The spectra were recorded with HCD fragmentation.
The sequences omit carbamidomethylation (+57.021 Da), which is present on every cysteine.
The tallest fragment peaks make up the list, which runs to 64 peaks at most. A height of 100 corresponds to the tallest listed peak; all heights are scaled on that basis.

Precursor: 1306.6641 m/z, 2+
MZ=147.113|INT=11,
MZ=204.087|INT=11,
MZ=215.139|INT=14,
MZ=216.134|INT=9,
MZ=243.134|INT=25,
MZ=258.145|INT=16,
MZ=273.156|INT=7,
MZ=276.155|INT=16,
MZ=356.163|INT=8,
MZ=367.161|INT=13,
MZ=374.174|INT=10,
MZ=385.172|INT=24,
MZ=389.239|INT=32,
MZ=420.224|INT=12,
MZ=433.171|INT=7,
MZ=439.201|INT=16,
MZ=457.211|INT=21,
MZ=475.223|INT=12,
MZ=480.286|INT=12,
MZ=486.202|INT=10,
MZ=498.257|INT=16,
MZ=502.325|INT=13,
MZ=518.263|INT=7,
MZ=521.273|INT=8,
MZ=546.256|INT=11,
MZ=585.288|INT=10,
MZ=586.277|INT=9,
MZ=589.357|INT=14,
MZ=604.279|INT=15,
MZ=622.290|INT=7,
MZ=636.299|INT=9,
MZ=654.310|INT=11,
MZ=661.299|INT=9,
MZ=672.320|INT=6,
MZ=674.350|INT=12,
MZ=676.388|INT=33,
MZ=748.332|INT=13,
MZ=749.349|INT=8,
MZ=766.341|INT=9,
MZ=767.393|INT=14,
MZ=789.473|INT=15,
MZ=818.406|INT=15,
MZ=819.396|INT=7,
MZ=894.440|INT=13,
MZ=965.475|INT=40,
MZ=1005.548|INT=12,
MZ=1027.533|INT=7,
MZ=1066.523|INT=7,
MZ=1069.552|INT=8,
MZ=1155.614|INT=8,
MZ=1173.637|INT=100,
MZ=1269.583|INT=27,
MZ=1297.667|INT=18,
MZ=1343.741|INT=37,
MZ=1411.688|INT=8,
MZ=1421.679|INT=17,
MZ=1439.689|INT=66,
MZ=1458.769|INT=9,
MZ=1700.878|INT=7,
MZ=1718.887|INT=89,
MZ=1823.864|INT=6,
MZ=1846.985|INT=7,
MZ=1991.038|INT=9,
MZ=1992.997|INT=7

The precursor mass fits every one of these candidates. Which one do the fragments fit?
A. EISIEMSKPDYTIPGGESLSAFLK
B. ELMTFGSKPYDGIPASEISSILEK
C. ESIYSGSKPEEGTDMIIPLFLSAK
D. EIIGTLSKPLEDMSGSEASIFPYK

Answer: B (ELMTFGSKPYDGIPASEISSILEK). Matches among the b and y ions: 2 for A, 24 for B, 1 for C and 3 for D.

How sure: firm
Marked peaks: [(147.113, "y1"), (215.139, "a2"), (216.134, "int. SK"), (243.134, "b2"), (258.145, "y2-H2O"), (273.156, "int. GSK"), (276.155, "y2"), (356.163, "b3-H2O"), (374.174, "b3"), (385.172, "int. PASE"), (389.239, "y3"), (420.224, "int. FGSK"), (433.171, "int. PYDG"), (457.211, "b4-H2O"), (475.223, "b4"), (498.257, "int. PASEI"), (502.325, "y4"), (546.256, "int. PYDGI"), (585.288, "int. PASEIS"), (589.357, "y5"), (604.279, "b5-H2O"), (622.290, "b5"), (661.299, "b6-H2O"), (676.388, "y6"), (748.332, "b7-H2O"), (766.341, "b7"), (789.473, "y7"), (894.440, "b8"), (1005.548, "y9"), (1069.552, "y20++"), (1173.637, "y11"), (1269.583, "b11"), (1297.667, "precursor-H2O++"), (1343.741, "y13"), (1411.688, "a13"), (1421.679, "b13-H2O"), (1439.689, "b13"), (1458.769, "y14"), (1700.878, "y16-H2O"), (1718.887, "y16"), (1823.864, "b17"), (1846.985, "y17"), (1991.038, "y19")]